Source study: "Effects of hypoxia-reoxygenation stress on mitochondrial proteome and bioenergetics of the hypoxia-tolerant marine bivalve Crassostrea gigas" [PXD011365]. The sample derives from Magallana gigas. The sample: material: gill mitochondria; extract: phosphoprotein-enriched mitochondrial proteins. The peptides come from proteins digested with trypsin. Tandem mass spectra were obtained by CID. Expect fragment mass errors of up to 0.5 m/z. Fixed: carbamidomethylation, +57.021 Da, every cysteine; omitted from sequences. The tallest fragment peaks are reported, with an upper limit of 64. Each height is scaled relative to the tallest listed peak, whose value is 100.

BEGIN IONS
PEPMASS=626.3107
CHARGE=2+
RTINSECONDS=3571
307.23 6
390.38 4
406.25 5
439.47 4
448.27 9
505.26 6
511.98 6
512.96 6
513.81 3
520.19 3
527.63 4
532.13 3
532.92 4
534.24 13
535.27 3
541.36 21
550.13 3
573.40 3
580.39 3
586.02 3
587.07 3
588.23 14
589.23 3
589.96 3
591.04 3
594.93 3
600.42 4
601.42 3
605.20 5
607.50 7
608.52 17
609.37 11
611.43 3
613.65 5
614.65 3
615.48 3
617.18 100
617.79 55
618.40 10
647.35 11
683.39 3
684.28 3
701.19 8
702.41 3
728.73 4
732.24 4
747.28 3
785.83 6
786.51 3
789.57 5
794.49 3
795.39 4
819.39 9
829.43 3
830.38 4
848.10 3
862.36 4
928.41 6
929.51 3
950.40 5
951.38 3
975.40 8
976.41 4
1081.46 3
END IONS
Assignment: QTNNFLQVCK (very strong, 99%)
Elemental formula: C53H86N16O17S; Calculated monoisotopic mass: 1250.6078 Da; Error: -0.7 ppm; Cleavages seen: 5 of 9; Measured neutral mass: 1250.607 Da; Order taken from the database: Q1-N4, C9-K10
Fragment annotation: 307.23 y2, 406.25 y3, 534.24 y4, 535.27 y4 isotope, 588.23 b5-NH3, 589.23 b5-NH3 isotope, 605.20 b5, 617.18 precursor-H2O++, 647.35 y5, 701.19 b6-NH3, 794.49 y6, 829.43 b7-NH3, 928.41 b8-NH3, 929.51 b8-NH3 isotope